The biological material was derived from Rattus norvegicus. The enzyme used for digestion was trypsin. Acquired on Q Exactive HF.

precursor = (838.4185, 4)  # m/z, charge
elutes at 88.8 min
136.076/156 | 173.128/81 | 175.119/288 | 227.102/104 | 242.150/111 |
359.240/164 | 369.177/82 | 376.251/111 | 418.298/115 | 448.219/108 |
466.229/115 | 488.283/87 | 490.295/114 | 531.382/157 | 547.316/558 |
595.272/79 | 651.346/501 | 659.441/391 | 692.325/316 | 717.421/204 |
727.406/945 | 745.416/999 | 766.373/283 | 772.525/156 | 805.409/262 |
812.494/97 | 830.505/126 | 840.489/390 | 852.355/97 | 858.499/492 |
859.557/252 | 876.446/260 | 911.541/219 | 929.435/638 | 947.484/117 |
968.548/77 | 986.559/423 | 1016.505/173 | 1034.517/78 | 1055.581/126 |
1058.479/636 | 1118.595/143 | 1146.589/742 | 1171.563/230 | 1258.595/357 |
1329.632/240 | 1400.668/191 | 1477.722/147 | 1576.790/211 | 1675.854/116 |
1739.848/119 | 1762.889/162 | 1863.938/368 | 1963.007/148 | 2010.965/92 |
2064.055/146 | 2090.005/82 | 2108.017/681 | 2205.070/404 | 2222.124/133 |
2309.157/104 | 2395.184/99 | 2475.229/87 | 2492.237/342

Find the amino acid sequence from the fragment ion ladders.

Given a precursor m/z of 838.4185 and a charge of 4+, the neutral mass equals 3349.645 Da.

Series: y; read from: C-terminus; start: water plus a proton (19.018):
y1 175.119: +156.101 = R
y3 359.240: +184.121 = tentatively A + L/I, order unknown
y4 488.283: +129.043 = E
y5 651.346: +163.063 = Y
y6 766.373: +115.027 = D
y7 929.435: +163.062 = Y
y8 1058.479: +129.044 = E
y9 1171.563: +113.084 = L/I
y10 1258.595: +87.032 = S
y11 1329.632: +71.037 = A
y12 1400.668: +71.036 = A
y? 1739.848: +339.180 = a gap, not read here
y? 2010.965: +271.117 = tentatively D + R, order unknown
y? 2108.017: +97.052 = P
y? 2205.070: +97.053 = P
Interval from the last y ion to the full peptide (MH+): 1145.58 = a gap, not read here

b series from the N-terminal end, starting value H+ (1.007):
b1 376.251: +375.244 = A with the terminal +304.21
b? 490.295: +114.044 = tentatively N, or G + G
b? 547.316: +57.021 = G
b? 745.416: +198.100 = tentatively P + T, order unknown
b? 858.499: +113.083 = L/I
b? 986.559: +128.060 = Q
b? 1146.589: +160.030 = C(+57.02)

Sequence with mass gaps: (tmtpro)-A<gap 114.044>G<gap 198.100>LQC(cam)PP<gap 271.117><gap 339.180>AASLEYDYE<gap 184.121>R. Read L as L or I.

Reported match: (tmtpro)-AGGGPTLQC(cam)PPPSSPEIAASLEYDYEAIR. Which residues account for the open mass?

GG accounts for the 114.044 gap (calc. 114.043).
PT accounts for the 198.100 gap (calc. 198.100).
PSS accounts for the 271.117 gap (calc. 271.117).
PEI accounts for the 339.180 gap (calc. 339.179).
AI accounts for the 184.121 gap (calc. 184.121).
The whole peptide comes to 3349.646 Da, against 3349.645 measured.

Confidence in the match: 0.99
Ions assigned: 175.119 is y1 | 359.240 is y3 | 488.283 is y4 | 651.346 is y5 | 766.373 is y6 | 929.435 is y7 | 1058.479 is y8 | 1171.563 is y9 | 1258.595 is y10 | 1329.632 is y11 | 1400.668 is y12 | 1739.848 is y15 | 2010.965 is y18 | 2108.017 is y19 | 2205.070 is y20 | 376.251 is b1 | 490.295 is b3 | 547.316 is b4 | 745.416 is b6 | 858.499 is b7 | 986.559 is b8 | 1146.589 is b9 | 692.325 is y12-17(2+) | 2090.005 is y19-18 | 727.406 is b6-18 | 840.489 is b7-18 | 968.548 is b8-18 | 717.421 is a6 | 830.505 is a7 | 1118.595 is a9 | 227.102 is internal PE | 242.150 is internal LQ | 369.177 is internal PPSS | 466.229 is internal PPPSS | 595.272 is internal PPSSPE | 136.076 is immonium Y